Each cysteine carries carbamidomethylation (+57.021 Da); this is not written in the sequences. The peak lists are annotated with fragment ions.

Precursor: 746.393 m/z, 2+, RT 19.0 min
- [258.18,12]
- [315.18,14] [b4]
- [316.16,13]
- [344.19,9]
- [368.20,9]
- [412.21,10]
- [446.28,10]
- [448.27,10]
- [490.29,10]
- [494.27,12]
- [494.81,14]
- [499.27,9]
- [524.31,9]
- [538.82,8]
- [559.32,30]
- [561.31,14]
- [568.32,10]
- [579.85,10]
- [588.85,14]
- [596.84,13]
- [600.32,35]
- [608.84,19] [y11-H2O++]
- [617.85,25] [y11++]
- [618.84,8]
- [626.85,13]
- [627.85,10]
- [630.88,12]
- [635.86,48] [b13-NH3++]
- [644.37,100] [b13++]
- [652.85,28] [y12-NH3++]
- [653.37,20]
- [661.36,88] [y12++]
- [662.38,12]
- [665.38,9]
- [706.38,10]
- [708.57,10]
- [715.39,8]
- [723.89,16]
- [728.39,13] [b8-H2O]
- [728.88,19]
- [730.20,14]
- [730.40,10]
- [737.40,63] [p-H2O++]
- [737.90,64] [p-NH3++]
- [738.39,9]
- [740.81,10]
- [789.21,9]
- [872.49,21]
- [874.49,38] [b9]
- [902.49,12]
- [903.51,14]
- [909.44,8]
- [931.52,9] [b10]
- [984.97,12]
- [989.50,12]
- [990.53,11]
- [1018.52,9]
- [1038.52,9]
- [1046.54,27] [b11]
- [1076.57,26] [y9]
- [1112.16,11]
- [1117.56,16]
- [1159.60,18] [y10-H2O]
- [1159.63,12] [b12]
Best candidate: GISGTTTKKGDLQW
Assignment confidence: 99%
Alternative assignments: -
Modifications: none; Elemental formula: C65H106N18O22; Bonds covered: 9 of 13; From protein: Clathrin coat assembly protein AP180 (SNAP91, O60641); Position in protein: 769-782; Organism: Homo sapiens

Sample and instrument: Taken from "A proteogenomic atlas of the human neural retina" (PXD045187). Sample organism: Homo sapiens. Experimental condition: material: neural retina; clinical group: healthy (no visual impairment). The protease here was chymotrypsin. Instrument: timsTOF Pro 2.